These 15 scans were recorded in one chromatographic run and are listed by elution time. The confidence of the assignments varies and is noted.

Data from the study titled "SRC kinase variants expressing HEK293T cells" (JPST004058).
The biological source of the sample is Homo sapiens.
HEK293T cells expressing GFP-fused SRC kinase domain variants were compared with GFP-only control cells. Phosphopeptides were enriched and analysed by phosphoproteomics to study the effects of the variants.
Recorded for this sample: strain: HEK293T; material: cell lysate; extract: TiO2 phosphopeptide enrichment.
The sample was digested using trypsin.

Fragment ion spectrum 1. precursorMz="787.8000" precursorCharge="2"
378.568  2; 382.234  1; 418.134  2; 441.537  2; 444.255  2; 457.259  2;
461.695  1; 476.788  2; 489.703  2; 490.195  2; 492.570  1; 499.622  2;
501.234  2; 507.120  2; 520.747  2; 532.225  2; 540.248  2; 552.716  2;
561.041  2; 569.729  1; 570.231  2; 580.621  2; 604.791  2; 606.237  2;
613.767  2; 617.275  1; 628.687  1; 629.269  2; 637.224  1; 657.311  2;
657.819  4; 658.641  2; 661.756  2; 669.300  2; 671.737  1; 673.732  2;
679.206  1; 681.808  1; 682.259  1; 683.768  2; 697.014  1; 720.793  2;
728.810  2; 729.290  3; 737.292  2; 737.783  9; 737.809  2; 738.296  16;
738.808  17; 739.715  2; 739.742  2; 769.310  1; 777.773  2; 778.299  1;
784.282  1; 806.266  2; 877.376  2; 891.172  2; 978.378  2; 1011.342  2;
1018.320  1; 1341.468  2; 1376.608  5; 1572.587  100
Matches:
  S[+79.9663]HSSSASSAESQDSK: 15%
  SHSSSASS[+79.9663]AESQDSK: 10%
  SHSSSAS[+79.9663]SAESQDSK: 10%
  SHSSS[+79.9663]ASSAESQDSK: 10%
  other: 55%
Same sequence; the site is what is uncertain.
Fragment ions, taking the likeliest candidate:
precursor-H3PO4^2	738.81
b10	1011.34
b13	1341.47

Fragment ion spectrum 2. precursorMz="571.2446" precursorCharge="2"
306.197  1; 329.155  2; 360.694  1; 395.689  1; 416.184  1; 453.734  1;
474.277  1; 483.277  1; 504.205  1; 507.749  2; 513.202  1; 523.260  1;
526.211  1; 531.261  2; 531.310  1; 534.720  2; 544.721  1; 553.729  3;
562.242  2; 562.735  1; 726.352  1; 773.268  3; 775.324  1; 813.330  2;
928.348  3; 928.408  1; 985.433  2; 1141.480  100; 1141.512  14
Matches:
  GRDSY[+79.9663]GGPPR: 90%
Modifications: phosphorylation on Y5 | Elemental formula: C44H69N16O18P | Stretches of unproven order: G1-R2, Y5-G7, P8-R10
Fragment ions:
b3	329.16
b4	416.18
precursor-H2O^2	562.24
precursor-NH3^2	562.74
b7	773.27
y7	813.33
y8	928.35
precursor	1141.48

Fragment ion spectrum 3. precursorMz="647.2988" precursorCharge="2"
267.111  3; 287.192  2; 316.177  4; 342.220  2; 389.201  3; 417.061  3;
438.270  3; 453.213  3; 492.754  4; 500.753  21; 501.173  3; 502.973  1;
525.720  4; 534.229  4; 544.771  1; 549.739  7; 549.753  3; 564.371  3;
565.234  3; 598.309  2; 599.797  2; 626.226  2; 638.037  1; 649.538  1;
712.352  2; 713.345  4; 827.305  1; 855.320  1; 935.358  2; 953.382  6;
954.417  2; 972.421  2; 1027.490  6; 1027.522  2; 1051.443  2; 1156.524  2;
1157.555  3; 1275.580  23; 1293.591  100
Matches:
  HESVEY[+79.9663]KPPK: 90%
Modifications: phosphorylation on Y6 | Elemental formula: C55H85N14O20P | Stretches of unproven order: S3-V4, Y6-K7, P9-K10
Fragment ions:
b2	267.11
b4	453.21
b8^2	525.72
b9-H2O^2	565.23
precursor-H3PO4^2	598.31
y5	712.35
b7-H2O	935.36
b7	953.38
y8	1027.49
y9	1156.52
precursor	1293.59

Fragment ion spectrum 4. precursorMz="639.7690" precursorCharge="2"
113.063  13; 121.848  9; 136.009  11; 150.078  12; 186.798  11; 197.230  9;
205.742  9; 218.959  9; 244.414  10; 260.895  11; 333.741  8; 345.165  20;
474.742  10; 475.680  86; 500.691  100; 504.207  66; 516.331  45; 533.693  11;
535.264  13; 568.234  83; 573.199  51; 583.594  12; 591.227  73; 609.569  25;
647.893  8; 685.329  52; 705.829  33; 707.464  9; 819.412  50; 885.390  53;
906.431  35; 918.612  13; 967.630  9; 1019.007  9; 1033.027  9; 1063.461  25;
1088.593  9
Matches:
  SEY[+79.9663]IETASGNK: 35%
  S[+79.9663]EYIETASGNK: 25%
  other: 40%
Same sequence; the site is what is uncertain.
Fragment ions, taking the likeliest candidate:
y7-NH3^2	345.17
b4	573.20
y8	819.41

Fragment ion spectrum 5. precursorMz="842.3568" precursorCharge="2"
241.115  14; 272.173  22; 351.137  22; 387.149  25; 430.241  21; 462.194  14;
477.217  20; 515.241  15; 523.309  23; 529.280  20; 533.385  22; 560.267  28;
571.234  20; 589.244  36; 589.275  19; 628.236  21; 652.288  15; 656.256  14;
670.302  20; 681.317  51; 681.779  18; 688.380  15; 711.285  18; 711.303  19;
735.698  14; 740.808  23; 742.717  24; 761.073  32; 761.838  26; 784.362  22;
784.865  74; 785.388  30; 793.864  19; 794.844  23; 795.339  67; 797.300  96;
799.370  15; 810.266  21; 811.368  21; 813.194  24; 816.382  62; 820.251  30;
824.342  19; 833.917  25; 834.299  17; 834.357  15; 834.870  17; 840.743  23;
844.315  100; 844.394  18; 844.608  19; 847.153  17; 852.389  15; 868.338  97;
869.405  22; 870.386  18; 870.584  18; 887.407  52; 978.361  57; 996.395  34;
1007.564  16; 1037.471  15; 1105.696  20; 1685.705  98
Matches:
  TTEEQVQAST[+79.9663]PC[+57.0215]PR: 85%
  other: 15%
Modifications: phosphorylation on T10 and carbamidomethylation on C12 | Elemental formula: C64H107N20O29PS | Stretches of unproven order: T1-Q5, S9-C12, P13-R14
Fragment ions:
y2	272.17
int EEQ	387.15
b5-H2O	571.23
b5	589.24
b6-H2O	670.30
y6	797.30
b7	816.38
y7	868.34
b8-H2O	869.41
b8-NH3	870.39
b8	887.41
y8	996.40

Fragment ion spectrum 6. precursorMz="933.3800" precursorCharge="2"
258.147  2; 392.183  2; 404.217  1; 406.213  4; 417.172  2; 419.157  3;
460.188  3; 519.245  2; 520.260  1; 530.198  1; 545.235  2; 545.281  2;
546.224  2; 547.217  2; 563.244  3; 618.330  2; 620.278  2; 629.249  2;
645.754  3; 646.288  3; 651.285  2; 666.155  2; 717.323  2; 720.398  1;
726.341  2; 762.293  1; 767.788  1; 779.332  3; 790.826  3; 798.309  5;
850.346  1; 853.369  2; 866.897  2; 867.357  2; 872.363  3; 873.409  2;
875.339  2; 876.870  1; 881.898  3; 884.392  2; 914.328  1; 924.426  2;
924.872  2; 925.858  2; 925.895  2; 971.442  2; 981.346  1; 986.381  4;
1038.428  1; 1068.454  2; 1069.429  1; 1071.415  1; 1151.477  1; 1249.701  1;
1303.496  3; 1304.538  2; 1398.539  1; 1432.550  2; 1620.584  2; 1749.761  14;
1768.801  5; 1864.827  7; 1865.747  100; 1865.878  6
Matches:
  VGNYETDTNS[+79.9663]SVDQEK: 45%
  VGNYETDTNSS[+79.9663]VDQEK: 40%
  other: 15%
Same sequence; the site is what is uncertain.
Fragment ions, taking the likeliest candidate:
y2-H2O	258.15
y3	404.22
b4-NH3	417.17
y4	519.25
b5-H2O	545.24
b5-NH3	546.22
b5	563.24
b6-H2O	646.29
b7-NH3	762.29
b7	779.33
y13^2	798.31
y15-NH3^2	875.34
precursor-H3PO4^2	884.39
precursor-NH3^2	924.87
y8	986.38
y9-H2O	1069.43
y11	1303.50
y12	1432.55
precursor	1865.75

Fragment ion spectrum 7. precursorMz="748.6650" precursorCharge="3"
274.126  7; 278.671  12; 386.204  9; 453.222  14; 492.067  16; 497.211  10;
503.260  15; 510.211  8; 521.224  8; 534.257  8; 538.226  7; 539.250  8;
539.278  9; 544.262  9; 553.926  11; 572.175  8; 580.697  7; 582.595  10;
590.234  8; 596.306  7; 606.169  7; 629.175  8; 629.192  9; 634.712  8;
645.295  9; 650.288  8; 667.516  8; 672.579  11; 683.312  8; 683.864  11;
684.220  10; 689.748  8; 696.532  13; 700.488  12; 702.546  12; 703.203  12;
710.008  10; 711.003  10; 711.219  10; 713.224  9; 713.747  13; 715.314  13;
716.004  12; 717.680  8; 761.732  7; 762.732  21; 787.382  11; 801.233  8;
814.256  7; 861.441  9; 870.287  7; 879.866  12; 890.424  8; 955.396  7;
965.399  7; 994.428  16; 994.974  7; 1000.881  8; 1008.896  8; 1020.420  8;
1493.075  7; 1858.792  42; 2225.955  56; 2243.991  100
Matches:
  QGSITS[+79.9663]PQANEQSVT[+79.9663]PQRR: 20%
  QGSITS[+79.9663]PQANEQS[+79.9663]VTPQRR: 10%
  QGSIT[+79.9663]SPQANEQSVT[+79.9663]PQRR: 10%
  QGSITSPQANEQS[+79.9663]VT[+79.9663]PQRR: 10%
  other: 50%
Same sequence; the site is what is uncertain.
Fragment ions, taking the likeliest candidate:
y4^2	278.67
b4	386.20
y7-H2O^2	453.22
y11^2	683.31
precursor-H3PO4^3	716.00
y15	1858.79
precursor	2243.99

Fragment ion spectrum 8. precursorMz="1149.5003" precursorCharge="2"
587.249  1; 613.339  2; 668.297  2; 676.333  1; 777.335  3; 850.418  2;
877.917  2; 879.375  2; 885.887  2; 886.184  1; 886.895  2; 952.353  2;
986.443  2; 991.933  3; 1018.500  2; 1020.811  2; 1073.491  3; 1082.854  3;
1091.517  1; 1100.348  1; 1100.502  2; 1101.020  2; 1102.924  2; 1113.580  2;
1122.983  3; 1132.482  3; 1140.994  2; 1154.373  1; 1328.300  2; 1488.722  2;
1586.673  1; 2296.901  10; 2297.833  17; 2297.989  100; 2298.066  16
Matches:
  EVSPDPSTTGAAS[+79.9663]PASSSAGGSAAR: 75%
  EVSPDPSTT[+79.9663]GAASPASSSAGGSAAR: 5%
  EVSPDPST[+79.9663]TGAASPASSSAGGSAAR: 5%
Same sequence; the site is what is uncertain.
Fragment ions, taking the likeliest candidate:
y8	676.33
y10	850.42
y20^2	885.89
y23-H3PO4^2	986.44
y22^2	991.93
y12	1018.50
precursor-H3PO4^2	1100.50
precursor-NH3^2	1140.99
y18-H3PO4	1488.72
y18	1586.67
precursor	2297.99

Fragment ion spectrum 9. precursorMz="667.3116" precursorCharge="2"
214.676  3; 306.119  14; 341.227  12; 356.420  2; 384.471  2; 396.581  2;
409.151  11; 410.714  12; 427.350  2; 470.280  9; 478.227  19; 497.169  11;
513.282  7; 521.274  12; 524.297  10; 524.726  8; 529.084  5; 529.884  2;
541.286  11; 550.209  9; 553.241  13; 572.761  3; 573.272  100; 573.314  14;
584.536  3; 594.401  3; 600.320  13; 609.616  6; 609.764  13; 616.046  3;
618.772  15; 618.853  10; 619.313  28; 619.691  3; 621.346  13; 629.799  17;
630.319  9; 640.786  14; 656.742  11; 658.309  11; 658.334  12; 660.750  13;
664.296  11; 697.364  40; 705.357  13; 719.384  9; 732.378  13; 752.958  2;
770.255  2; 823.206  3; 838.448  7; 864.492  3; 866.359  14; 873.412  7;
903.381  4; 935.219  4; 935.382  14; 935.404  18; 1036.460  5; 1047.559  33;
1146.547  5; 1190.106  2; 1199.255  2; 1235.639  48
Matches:
  STPLAS[+79.9663]PSPSPGR: 90%
Modifications: phosphorylation on S6 | Elemental formula: C53H89N16O22P | Stretches of unproven order: S1-T2, P3-L4, A5-S6, P9-R13
Fragment ions:
y5	513.28
y11^2	573.27
y6	600.32
precursor-H2O^2	658.31
y7	697.36
y9	935.40
y11-H3PO4	1047.56

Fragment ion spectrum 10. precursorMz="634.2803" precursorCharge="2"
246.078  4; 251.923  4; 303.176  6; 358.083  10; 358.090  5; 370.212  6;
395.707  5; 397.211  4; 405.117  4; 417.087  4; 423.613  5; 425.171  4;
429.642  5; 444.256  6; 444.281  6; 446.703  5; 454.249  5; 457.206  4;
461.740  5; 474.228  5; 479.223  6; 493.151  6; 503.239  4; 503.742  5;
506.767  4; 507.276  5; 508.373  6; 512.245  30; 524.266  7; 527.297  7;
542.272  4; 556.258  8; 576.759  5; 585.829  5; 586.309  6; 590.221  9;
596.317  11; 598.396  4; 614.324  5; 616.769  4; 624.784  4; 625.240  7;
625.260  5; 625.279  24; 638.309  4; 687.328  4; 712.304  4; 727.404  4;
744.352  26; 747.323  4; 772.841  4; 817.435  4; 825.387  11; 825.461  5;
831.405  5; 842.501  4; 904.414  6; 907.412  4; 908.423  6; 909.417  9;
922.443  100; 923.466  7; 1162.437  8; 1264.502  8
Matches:
  DETPLST[+79.9663]PTAR: 95%
Modifications: phosphorylation on T7 | Elemental formula: C49H83N14O23P | Stretches of unproven order: P8-R11
Fragment ions:
b4-H2O	425.17
y4	444.26
y9-H2O^2	503.24
y9-NH3^2	503.74
y9^2	512.25
y5-H3PO4	527.30
b5	556.26
y10^2	576.76
y6-H3PO4	614.32
y5	625.28
y6	712.30
y7-H3PO4	727.40
y7	825.39
y8-H2O	904.41
y8	922.44

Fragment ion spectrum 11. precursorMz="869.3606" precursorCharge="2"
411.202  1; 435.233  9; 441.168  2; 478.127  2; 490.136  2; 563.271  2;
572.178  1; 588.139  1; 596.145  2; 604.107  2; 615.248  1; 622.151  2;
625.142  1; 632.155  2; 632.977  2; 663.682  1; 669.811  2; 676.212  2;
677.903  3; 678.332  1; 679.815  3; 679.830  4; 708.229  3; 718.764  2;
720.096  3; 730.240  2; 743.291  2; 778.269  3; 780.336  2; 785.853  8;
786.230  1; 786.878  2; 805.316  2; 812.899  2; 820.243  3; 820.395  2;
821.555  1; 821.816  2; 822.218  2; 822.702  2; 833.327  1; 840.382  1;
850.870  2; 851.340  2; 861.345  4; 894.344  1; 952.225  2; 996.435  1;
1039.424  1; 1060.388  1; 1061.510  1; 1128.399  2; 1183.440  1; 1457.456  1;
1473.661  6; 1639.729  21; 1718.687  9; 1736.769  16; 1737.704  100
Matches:
  S[+79.9663]PDPY[+79.9663]RLAQDPYR: 90%
Modifications: phosphorylation on S1 and phosphorylation on Y5 | Elemental formula: C70H106N20O28P2 | Stretches of unproven order: P4-A8, Q9-D10, P11-R13
Fragment ions:
y3	435.23
y10^2	679.82
y12^2	785.85
b8	1060.39
y11	1473.66
precursor	1737.70

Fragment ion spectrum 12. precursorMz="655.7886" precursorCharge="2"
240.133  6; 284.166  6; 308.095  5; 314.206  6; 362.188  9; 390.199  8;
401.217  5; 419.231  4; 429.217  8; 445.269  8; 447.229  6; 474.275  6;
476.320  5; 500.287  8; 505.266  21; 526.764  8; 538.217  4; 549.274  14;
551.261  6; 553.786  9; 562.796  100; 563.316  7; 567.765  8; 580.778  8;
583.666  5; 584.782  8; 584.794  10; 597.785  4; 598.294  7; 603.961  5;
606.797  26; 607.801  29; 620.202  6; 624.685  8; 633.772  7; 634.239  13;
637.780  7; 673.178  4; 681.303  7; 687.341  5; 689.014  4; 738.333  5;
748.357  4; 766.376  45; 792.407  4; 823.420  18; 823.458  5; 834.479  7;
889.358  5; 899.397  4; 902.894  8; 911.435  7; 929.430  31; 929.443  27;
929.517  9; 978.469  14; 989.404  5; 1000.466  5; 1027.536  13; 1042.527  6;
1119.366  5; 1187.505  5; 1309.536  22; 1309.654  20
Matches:
  S[+79.9663]TLYFNTQEK: 55%
  ST[+79.9663]LYFNTQEK: 35%
Same sequence; the site is what is uncertain.
Fragment ions, taking the likeliest candidate:
b4-H3PO4	447.23
y4	505.27
precursor-H3PO4^2	606.80
y6-H2O	748.36
y6	766.38
b7-H2O	889.36
y7-H2O	911.44
y7	929.43
y8	1042.53

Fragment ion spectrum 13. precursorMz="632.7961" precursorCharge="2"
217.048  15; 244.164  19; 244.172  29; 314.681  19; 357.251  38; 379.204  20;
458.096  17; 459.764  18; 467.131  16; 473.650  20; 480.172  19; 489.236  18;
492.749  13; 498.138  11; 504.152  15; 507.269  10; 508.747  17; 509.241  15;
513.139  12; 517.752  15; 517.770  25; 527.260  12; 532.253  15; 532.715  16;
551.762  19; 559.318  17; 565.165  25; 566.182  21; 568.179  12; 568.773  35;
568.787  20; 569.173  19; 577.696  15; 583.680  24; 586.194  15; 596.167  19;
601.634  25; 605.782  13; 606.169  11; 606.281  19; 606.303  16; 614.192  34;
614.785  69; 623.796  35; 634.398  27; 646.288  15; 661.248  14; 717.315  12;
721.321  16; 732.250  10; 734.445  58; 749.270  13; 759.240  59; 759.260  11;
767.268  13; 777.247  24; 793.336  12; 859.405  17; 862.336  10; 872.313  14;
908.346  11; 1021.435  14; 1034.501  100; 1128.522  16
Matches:
  ETGY[+79.9663]TYILPK: 99%
Modifications: phosphorylation on Y4 | Elemental formula: C56H86N11O20P | Stretches of unproven order: E1-T2, T5-I7, P9-K10
Fragment ions:
y2	244.16
y3	357.25
y7^2	489.24
y8-H2O^2	508.75
y8-NH3^2	509.24
b4-H2O	513.14
y8^2	517.75
b5-H2O	614.19
precursor-H2O^2	623.80
y6	734.45
b6-H2O	777.25
b7	908.35
b8	1021.44
y8	1034.50

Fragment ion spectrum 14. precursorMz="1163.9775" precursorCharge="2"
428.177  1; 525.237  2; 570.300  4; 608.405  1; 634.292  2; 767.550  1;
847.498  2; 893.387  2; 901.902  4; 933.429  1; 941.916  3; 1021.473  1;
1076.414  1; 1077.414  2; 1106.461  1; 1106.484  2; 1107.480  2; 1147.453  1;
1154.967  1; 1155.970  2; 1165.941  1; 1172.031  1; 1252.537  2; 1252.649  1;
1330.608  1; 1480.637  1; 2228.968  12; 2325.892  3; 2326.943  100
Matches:
  GTEAS[+79.9663]PPQNNSGSSS[+79.9663]PVFTFR: 70%
  GT[+79.9663]EASPPQNNSGSSS[+79.9663]PVFTFR: 10%
  other: 20%
Same sequence; the site is what is uncertain.
Fragment ions, taking the likeliest candidate:
b5-H3PO4	428.18
b6-H3PO4	525.24
y4	570.30
y7	933.43
b10	1076.41
y9	1107.48
precursor-H2O^2	1154.97
precursor	2326.94

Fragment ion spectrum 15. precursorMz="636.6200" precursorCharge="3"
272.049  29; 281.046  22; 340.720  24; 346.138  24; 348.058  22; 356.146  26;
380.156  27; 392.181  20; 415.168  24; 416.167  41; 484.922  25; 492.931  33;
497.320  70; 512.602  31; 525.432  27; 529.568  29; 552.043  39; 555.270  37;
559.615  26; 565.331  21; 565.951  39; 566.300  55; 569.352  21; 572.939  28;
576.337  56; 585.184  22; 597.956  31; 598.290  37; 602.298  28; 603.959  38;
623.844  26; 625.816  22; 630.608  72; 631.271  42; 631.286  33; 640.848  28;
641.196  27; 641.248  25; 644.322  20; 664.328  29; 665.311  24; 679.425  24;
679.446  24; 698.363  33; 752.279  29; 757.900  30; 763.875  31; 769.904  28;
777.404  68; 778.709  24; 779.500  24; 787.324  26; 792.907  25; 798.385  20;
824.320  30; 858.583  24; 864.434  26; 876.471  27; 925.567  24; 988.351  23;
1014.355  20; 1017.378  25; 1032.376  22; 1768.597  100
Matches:
  QS[+79.9663]SFEPEFVIS[+79.9663]PRPK: 80%
  QSS[+79.9663]FEPEFVIS[+79.9663]PRPK: 20%
Same sequence; the site is what is uncertain.
Fragment ions, taking the likeliest candidate:
int EPE	356.15
int VIS[+79.9663]	380.16
y4	497.32
y10-H3PO4^2	576.34
precursor-H3PO4^3	603.96
precursor-H2O^3	630.61
b5-H2O	641.20
y6-H3PO4	679.43
y13-H3PO4^2	757.90
y6	777.40
b7-H3PO4	787.32
y13-NH3^2	798.39
y7	876.47
y8-H3PO4	925.57
b8-H2O	1014.36
b8	1032.38